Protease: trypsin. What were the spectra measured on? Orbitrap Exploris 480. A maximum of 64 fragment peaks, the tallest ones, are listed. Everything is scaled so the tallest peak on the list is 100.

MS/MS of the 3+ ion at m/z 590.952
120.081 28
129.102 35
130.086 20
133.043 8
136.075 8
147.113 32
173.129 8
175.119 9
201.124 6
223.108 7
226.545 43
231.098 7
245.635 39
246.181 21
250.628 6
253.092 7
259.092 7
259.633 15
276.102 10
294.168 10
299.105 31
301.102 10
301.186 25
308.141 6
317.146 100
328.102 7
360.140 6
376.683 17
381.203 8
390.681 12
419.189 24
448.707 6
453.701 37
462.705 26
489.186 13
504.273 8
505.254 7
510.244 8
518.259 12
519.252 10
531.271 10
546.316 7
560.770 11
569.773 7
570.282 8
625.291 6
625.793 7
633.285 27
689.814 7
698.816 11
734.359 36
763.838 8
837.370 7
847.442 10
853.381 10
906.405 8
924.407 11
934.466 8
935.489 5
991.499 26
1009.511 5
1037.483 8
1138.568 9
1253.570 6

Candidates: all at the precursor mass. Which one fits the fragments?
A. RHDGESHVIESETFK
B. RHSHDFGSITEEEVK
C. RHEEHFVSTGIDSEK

B, i.e. RHSHDFGSITEEEVK. Counting the matched b and y ions gives 2 for A, 24 for B and 2 for C.

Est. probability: 0.99
Fragment matches: 147.113 y(1), 246.181 y(2), 504.273 y(4), 734.359 y(6), 847.442 y(7), 934.466 y(8), 991.499 y(9), 1138.568 y(10), 1253.570 y(11), 294.168 b(2), 381.203 b(3), 518.259 b(4), 259.633 b(4)++, 633.285 b(5), 317.146 b(5)++, 390.681 b(6)++, 837.370 b(7), 419.189 b(7)++, 924.407 b(8), 462.705 b(8)++, 1037.483 b(9), 519.252 b(9)++, 569.773 b(10)++, 698.816 b(12)++, 129.102 y(1)-H2O, 130.086 y(1)-NH3, 250.628 b(4)-H2O++, 308.141 b(5)-H2O++, 906.405 b(8)-H2O, 453.701 b(8)-H2O++, 510.244 b(9)-H2O++, 560.770 b(10)-H2O++, 625.291 b(11)-H2O++, 625.793 b(11)-NH3++, 689.814 b(12)-H2O++, 173.129 int(SI-CO), 201.124 int(SI), 231.098 int(TE), 253.092 int(HD), 259.092 int(EE), 360.140 int(TEE), 489.186 int(TEEE), 120.081 imm. F